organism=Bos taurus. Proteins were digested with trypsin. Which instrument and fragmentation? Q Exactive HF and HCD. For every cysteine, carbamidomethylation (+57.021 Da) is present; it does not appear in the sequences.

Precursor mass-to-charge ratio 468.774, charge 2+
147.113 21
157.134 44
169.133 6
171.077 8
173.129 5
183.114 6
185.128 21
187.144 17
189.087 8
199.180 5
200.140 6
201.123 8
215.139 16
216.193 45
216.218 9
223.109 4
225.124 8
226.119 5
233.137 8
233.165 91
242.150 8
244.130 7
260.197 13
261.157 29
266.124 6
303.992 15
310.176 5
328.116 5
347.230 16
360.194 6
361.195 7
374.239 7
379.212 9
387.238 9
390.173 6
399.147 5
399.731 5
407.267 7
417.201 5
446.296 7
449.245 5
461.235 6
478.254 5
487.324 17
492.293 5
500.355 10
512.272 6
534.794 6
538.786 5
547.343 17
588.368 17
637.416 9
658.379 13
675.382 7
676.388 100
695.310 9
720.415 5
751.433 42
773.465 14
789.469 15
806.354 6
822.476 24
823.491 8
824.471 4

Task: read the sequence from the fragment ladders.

The precursor has m/z 468.774 and charge 2+, which gives a neutral mass of 935.533 Da.

y ions, from the C-terminus, starting at water plus a proton (19.018):
y1 147.113: +128.095 = K
y2 260.197: +113.084 = L/I
y3 347.230: +87.033 = S
y4 446.296: +99.066 = V
y5 547.343: +101.047 = T
y6 676.388: +129.045 = E
y7 789.469: +113.081 = L/I
The whole peptide (MH+) lies 147.07 above the last y ion, matching F

Spectrum assigned to FIETVSLK (calc. 935.533 Da). The mass differences alone cannot distinguish L from I.

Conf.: almost certain
Fragment annotation:
m/z 147.113: y1
m/z 215.139: y4-NH3^2
m/z 233.165: a2
m/z 260.197: y2
m/z 261.157: b2
m/z 347.230: y3
m/z 446.296: y4
m/z 547.343: y5
m/z 658.379: y6-H2O
m/z 676.388: y6
m/z 789.469: y7
Likely also present: LAYTLLNK, charge 2, m/z 468.28; its peaks: b2 185.128, y3 374.239, y4 487.324, y5 588.368, y6 751.433, y7 822.476